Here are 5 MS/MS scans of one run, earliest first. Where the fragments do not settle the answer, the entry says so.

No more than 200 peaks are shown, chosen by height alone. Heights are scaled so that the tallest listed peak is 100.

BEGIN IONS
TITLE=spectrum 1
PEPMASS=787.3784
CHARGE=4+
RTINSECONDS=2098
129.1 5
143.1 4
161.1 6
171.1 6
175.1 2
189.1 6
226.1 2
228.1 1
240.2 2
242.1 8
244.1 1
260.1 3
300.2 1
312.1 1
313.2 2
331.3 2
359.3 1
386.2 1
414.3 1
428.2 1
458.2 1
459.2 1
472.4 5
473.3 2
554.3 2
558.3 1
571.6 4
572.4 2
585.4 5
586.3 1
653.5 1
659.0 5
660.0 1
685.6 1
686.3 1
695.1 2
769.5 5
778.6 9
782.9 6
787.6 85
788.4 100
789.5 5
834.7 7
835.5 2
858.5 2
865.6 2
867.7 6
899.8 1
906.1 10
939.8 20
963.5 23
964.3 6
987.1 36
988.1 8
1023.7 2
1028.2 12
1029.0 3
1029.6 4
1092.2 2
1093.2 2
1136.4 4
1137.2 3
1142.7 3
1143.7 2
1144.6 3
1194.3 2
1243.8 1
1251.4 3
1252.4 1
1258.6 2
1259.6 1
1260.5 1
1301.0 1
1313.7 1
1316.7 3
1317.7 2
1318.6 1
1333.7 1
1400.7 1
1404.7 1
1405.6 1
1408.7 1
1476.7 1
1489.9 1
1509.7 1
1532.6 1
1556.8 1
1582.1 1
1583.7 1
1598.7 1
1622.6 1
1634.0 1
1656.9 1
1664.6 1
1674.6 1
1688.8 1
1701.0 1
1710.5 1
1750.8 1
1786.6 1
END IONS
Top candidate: STAATDVNGFKPSGSENPKNN(+0.98)GNSADLPLSR - 65%; alternatively STAATDVNGFKPSGSENPKN(+0.98)NGNSADLPLSR - 20%; alternatively none of these - 15%
Labelled peaks, assuming the first: a2 at 161.1 | b2-H2O at 171.1 | y1 at 175.1 | b2 at 189.1 | b3-H2O at 242.1 | y2-H2O at 244.1 | b3 at 260.1 | b4-H2O at 313.2 | b4 at 331.3 | y7++ at 386.2 | b5-H2O at 414.3 | y4 at 472.4 | y5 at 585.4 | y5 isotope at 586.3 | parent-H2O++++ at 782.9 | y24+++ at 834.7 | y8 at 858.5 | y25+++ at 867.7 | y26+++ at 906.1 | y27+++ at 939.8 | y28+++ at 963.5 | y29+++ at 987.1 | y20++ at 1028.2 | y10 at 1029.6 | y21++ at 1092.2 | y11 at 1144.6 | y23++ at 1194.3 | y24++ at 1251.4 | b14-NH3 at 1316.7 | b14-NH3 isotope at 1317.7 | b14 at 1333.7

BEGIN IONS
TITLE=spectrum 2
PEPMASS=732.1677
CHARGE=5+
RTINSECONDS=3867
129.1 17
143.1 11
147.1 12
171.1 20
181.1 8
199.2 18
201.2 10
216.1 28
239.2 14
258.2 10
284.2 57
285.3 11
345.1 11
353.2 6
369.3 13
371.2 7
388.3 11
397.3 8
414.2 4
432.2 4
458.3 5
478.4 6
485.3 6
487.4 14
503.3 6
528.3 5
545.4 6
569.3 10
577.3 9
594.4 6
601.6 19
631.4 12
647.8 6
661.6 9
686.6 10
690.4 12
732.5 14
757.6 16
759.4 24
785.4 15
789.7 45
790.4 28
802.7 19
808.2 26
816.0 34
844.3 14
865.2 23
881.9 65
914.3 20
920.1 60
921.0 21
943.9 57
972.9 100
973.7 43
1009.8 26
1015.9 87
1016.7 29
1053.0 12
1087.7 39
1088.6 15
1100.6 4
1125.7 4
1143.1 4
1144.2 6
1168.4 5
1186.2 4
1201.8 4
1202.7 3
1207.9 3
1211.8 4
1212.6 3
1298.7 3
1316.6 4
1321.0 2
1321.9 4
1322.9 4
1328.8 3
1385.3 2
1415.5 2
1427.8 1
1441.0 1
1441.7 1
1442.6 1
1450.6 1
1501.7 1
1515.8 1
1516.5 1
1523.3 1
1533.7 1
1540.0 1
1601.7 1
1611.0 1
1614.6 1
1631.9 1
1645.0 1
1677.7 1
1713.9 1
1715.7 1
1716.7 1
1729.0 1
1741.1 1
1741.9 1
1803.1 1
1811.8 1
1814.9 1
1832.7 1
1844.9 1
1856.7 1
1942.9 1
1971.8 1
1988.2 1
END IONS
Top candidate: LGLLSQESADGYSHLREAPADEDIDTLKQDLQK as its M+1 isotope - 85%; alternatively none of these - 15%
Labelled peaks: y1-H2O at 129.1 | a2 at 143.1 | y1 at 147.1 | b2 at 171.1 | b4++ at 199.2 | y2-NH3 at 258.2 | b3 at 284.2 | a4 at 369.3 | y3 at 388.3 | b4 at 397.3 | y4-H2O at 485.3 | y8++ at 487.4 | y4 at 503.3 | b6-H2O at 594.4 | y10++ at 601.6 | y5 at 631.4 | b13++ at 661.6 | y6 at 759.4 | y21+++ at 808.2 | y23+++ at 881.9 | y24+++ or b17-H2O++ at 920.1 | y25+++ at 943.9 | y26+++ at 972.9 | y27+++ at 1015.9 | y20++ at 1168.4 | y10 at 1201.8 | y10 isotope at 1202.7 | y21++ at 1211.8 | y11-H2O at 1298.7 | y11 at 1316.6

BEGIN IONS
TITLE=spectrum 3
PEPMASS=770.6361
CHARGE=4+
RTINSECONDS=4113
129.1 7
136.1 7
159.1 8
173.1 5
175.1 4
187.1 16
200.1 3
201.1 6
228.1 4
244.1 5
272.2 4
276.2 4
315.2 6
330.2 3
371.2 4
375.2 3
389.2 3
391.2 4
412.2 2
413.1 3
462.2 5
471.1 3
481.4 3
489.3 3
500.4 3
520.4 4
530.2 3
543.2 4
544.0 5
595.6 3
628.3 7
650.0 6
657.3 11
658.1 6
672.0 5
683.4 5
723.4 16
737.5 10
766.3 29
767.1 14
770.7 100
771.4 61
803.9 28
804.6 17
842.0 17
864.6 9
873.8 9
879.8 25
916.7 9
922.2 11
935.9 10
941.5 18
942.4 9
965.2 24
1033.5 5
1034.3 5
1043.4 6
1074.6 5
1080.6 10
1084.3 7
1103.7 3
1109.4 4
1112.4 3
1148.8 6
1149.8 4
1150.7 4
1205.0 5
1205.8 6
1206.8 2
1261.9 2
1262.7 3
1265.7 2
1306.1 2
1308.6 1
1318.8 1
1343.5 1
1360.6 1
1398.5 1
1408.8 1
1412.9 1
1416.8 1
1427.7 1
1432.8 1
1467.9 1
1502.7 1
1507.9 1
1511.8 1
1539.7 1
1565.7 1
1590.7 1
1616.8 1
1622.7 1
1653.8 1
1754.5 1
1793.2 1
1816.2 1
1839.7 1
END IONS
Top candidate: GEAGQNLLETMAHDRLSQSGHMLLNLSR as its M+1 isotope - 90%
Labelled peaks: a2 at 159.1 | y1 at 175.1 | b2 at 187.1 | y2-H2O at 244.1 | b4 at 315.2 | y3 at 375.2 | y4 at 489.3 | y11++ at 628.3 | y12++ at 672.0 | y19+++ at 723.4 | y23-H2O+++ or y23-NH3+++ at 873.8 | y23+++ at 879.8 | y24+++ at 922.2 | y25+++ at 941.5 | y26+++ at 965.2 | y18++ at 1033.5 | y19++ at 1084.3 | y20++ at 1148.8 | y21++ at 1205.0 | y22++ at 1261.9 | y23++ at 1318.8 | b25-H2O++ at 1343.5

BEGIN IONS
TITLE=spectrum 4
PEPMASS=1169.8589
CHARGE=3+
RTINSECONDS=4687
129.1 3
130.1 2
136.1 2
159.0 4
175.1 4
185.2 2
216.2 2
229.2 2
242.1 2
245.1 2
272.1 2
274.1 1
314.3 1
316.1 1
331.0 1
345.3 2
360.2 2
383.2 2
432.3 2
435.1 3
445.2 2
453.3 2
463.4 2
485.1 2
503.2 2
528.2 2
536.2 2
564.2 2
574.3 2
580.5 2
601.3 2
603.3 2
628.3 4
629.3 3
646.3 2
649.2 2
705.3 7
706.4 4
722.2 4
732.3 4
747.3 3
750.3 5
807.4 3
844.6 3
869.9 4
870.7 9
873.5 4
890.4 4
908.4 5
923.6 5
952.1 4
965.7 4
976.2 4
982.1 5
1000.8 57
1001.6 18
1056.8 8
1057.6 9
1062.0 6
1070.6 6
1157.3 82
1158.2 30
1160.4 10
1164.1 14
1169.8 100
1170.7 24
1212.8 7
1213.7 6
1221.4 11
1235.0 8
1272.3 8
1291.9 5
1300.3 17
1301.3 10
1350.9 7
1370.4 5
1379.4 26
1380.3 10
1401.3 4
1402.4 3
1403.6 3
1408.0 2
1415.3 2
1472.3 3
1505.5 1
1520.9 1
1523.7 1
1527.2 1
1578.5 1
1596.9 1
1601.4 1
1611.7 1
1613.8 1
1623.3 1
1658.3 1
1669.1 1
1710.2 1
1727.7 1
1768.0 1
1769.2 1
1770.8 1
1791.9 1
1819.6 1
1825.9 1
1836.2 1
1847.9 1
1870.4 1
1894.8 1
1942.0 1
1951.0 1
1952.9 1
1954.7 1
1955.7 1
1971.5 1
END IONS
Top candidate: TSMDEWGTGTQ(+0.98)PCLPGPQESLRPMSDTGGAPFR - 55%; alternatively TSMDEWGTGTQPCLPGPQ(+0.98)ESLRPMSDTGGAPFR - 20%; alternatively TSMDEWGTGTQPCLPGPQESLRPMSDTGGAPFR as its M+1 isotope - 10%; alternatively none of these - 15%
Labelled peaks, assuming the first: imm W at 159.0 | y1 at 175.1 | b4 at 435.1 | a5 at 536.2 | b5 at 564.2 | y12++ at 646.3 | y7 at 705.3 | b6-H2O at 732.3 | b6 at 750.3 | b7 at 807.4 | b8 at 908.4 | y17++ at 923.6 | y18++ at 952.1 | y19++ at 1000.8 | y20++ at 1056.8 | y22++ at 1157.3 | parent-H2O+++ at 1164.1 | y23-H2O++ at 1212.8 | y23++ at 1221.4 | y24++ at 1272.3 | y26++ at 1350.9 | y27++ at 1379.4

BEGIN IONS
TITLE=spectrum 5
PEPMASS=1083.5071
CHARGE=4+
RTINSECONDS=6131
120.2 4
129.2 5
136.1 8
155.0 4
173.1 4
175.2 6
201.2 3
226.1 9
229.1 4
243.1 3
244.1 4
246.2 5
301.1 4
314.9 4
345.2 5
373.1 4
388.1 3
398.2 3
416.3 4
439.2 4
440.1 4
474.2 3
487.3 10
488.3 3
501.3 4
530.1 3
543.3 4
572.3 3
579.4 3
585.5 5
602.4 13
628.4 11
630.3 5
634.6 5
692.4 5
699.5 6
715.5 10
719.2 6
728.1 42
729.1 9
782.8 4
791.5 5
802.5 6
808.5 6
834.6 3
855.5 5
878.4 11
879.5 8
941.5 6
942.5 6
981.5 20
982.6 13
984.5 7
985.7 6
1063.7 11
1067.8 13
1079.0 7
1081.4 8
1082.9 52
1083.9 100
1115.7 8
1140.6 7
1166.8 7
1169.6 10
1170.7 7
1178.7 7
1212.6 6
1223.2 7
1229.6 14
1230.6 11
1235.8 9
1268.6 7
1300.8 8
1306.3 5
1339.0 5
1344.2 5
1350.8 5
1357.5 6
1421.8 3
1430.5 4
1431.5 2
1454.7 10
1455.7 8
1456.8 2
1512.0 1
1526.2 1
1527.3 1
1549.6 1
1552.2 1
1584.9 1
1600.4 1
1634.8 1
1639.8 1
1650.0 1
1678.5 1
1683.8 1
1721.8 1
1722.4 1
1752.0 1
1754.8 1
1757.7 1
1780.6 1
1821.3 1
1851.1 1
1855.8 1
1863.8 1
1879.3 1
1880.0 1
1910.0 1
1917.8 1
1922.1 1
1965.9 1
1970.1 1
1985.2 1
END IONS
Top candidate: FGMDKIYEGQVEVNGGEYNVESIDGQP(+15.99)GAFTCYLDAGLAR as its M+2 isotope - 85%; alternatively none of these - 15%
Labelled peaks: imm F at 120.2 | imm Y at 136.1 | y1 at 175.2 | y2-NH3 at 229.1 | y5++ at 244.1 | y2 at 246.2 | y4-H2O at 398.2 | y4 at 416.3 | y5 at 487.3 | y5 isotope at 488.3 | b5 at 579.4 | b10++ at 585.5 | y6 at 602.4 | b6 at 692.4 | b12++ at 699.5 | y7 at 715.5 | b15++ at 834.6 | b7 at 855.5 | y8 at 878.4 | y9 at 981.5 | y9 isotope at 982.6 | b8 at 984.5 | b20++ at 1115.7 | b10 at 1169.6 | b10 isotope at 1170.7 | y11-NH3 at 1212.6 | y11 at 1229.6 | y11 isotope at 1230.6 | b11 at 1268.6 | y12 at 1300.8 | b26++ at 1430.5

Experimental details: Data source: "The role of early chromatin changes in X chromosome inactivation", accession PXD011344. Species: Mus musculus. Experimental condition: strain: TX1072 female embryonic stem cell line or derived clone; material: embryonic stem cell nuclear extract; extract: anti-FLAG immunoprecipitation, on-bead digest. The proteins had been digested by trypsin. The fragmentation method was HCD, and the measurements were made on Orbitrap Fusion. Fragment tolerance: 0.5 m/z.